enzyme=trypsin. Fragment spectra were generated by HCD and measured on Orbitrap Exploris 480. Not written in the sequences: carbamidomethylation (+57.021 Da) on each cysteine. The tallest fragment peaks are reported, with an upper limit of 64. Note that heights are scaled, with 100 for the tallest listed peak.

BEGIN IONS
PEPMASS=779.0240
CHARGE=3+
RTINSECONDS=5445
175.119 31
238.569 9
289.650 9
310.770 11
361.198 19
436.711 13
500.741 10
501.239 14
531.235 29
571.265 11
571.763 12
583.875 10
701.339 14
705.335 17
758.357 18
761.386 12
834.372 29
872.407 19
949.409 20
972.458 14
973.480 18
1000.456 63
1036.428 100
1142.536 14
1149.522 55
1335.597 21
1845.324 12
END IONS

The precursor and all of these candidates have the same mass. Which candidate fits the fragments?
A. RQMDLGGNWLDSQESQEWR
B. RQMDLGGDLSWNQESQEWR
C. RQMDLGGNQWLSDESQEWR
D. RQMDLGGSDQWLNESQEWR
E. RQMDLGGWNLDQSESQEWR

C fits best. b and y ions that find a matching peak: 9 for A, 7 for B, 15 for C, 7 for D and 7 for E.

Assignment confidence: 99%
Interpreted peaks: 175.119 (y1), 361.198 (y2), 436.711 (b8++), 500.741 (b9++), 531.235 (b4), 701.339 (b6), 705.335 (y5), 758.357 (b7), 834.372 (y6), 872.407 (b8), 949.409 (y7), 1000.456 (b9), 1036.428 (y8), 1149.522 (y9), 1335.597 (y10)